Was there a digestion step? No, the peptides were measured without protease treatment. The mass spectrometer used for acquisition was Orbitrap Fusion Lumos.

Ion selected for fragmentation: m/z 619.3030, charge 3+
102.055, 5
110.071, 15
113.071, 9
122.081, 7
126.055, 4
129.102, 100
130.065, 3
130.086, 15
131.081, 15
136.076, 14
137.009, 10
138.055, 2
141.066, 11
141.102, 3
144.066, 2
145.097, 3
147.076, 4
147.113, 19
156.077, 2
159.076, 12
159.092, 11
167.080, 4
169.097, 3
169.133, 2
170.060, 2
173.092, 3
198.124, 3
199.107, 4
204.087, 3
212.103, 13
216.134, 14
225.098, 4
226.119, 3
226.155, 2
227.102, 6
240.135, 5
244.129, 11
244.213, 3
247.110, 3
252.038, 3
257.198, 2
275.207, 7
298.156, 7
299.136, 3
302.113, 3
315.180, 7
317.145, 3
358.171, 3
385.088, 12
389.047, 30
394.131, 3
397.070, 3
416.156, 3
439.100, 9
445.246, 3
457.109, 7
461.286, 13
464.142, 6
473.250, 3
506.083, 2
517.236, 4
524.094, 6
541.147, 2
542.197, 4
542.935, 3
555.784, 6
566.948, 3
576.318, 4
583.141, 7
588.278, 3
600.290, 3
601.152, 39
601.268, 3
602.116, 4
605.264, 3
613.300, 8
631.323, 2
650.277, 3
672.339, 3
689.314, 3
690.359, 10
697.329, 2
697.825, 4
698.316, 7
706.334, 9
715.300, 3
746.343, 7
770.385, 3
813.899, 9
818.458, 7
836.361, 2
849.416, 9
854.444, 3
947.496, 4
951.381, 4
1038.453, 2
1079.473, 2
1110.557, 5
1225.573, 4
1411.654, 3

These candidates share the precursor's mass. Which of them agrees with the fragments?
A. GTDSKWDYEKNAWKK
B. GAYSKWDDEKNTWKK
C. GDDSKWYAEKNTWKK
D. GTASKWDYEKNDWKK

D, sequence GTASKWDYEKNDWKK. How many b and y ions match? 6 for A, 4 for B, 4 for C and 23 for D.

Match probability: 0.99
Ions assigned: immonium E at 102.055, y1-H2O at 129.102, y1-NH3 at 130.086, a2 at 131.081, immonium Y at 136.076, b2-H2O at 141.066, y1 at 147.113, b2 at 159.076, immonium W at 159.092, b3-H2O at 212.103, y2-H2O at 257.198, y2 at 275.207, b4-H2O at 299.136, b4 at 317.145, internal KND at 358.171, internal NDW at 416.156, b5 at 445.246, y3 at 461.286, internal ASKW at 473.250, y12+++ at 542.935, y8++ at 555.784, y4 at 576.318, y9++ at 613.300, b6 at 631.323, y5-H2O at 672.339, b12-H2O++ at 689.314, y5 at 690.359, y10-H2O++ at 697.329, y10-NH3++ at 697.825, b12++ at 698.316, y10++ at 706.334, b7 at 746.343, y11++ at 770.385, y12++ at 813.899, y6 at 818.458, y13++ at 849.416, y7 at 947.496, b9 at 1038.453, y8 at 1110.557, y9 at 1225.573, y10 at 1411.654